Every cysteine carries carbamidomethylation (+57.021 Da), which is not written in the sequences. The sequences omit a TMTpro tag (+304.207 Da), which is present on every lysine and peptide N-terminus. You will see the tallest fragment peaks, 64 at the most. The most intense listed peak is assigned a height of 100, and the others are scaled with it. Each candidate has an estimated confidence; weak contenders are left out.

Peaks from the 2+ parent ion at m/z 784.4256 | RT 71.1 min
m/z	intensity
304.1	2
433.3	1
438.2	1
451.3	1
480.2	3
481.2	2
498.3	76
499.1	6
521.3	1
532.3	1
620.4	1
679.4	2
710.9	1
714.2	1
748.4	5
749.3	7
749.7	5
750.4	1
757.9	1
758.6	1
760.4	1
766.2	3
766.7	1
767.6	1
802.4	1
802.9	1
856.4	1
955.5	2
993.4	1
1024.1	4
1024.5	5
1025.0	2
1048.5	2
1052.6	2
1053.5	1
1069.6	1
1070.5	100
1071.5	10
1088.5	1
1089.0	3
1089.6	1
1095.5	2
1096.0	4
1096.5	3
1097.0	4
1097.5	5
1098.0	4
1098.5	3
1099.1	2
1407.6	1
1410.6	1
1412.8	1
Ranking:
1) QVFLYDPPER: 99%
PTMs: only the fixed ones
Molecular formula: C67[13C]7H111N15[15N]2O20
Bonds covered: 2 of 9
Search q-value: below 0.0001
Neutral mass: 1566.837 Da
Identified fragments:
b6+: 1070.5
y4+: 498.3
b6+ iso1: 1071.5
y4+ iso1: 499.1
y4-H2O+: 480.2
y2+: 304.1

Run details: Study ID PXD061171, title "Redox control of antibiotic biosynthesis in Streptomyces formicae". The sample is from Streptomyces formicae. Sample conditions: material: whole-cell biomass; medium: SFM agar; time: 5 days growth. The sample was digested using trypsin. Acquisition details: instrument Orbitrap Eclipse, fragmentation CID. The fragment scans are low resolution (about ±0.5 m/z).